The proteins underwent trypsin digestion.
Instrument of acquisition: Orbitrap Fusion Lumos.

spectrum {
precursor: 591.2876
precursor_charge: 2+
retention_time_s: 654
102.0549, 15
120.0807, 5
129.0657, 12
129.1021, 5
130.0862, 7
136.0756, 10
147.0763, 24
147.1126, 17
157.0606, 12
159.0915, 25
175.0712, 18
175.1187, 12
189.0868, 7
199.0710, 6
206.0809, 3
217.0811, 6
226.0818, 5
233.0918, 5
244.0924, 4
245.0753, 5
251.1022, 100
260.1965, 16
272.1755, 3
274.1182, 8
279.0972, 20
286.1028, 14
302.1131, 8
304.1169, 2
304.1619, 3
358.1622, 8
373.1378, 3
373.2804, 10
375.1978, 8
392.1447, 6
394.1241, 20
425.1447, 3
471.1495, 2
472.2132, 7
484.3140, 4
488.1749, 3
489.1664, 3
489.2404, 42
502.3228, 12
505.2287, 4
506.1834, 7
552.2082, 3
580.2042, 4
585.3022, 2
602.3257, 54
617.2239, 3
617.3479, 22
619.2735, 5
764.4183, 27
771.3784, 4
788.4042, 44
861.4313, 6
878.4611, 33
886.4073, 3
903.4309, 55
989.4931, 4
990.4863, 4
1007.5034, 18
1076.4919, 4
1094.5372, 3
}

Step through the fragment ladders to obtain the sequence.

With a charge of 2+, the precursor at m/z 591.2876 amounts to 1180.561 Da as a neutral molecule.

The y ladder begins at 19.018 (water plus a proton) and is read from the C-terminus:
y1 147.1126: +128.0948 = K
y2 260.1965: +113.0839 = L/I
y3 373.2804: +113.0839 = L/I
y4 502.3228: +129.0424 = E
y5 617.3479: +115.0251 = D
y6 764.4183: +147.0704 = F
y7 878.4611: +114.0428 = N
y8 1007.5034: +129.0423 = E
y9 1094.5372: +87.0338 = S
From the final y ion to the whole peptide (MH+): 87.03 = S

b ions in order from the N-terminus, measured from a proton (1.007):
b2 175.0712: +174.0639 = a gap consistent with S + S
b3 304.1169: +129.0457 = E

The peptide in the match is SSENFDELLK, at 1180.561 Da by calculation. Telling L from I takes more than these masses.

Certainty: firm, 99%
Peak labels: 147.1126 (y1 +K) | 260.1965 (y2 +L) | 373.2804 (y3 +L) | 502.3228 (y4 +E) | 617.3479 (y5 +D) | 764.4183 (y6 +F) | 878.4611 (y7 +N) | 1007.5034 (y8 +E) | 1094.5372 (y9 +S) | 175.0712 (b2 +SS) | 304.1169 (b3 +E) | 129.1021 (y1-H2O) | 130.0862 (y1-NH3) | 484.3140 (y4-H2O) | 861.4313 (y7-NH3) | 989.4931 (y8-H2O) | 157.0606 (b2-H2O) | 286.1028 (b3-H2O) | 147.0763 (a2) | 358.1622 (int(DEL)) | 392.1447 (int(FDE)) | 505.2287 (int(FDEL)) | 102.0549 (imm E) | 120.0807 (imm F)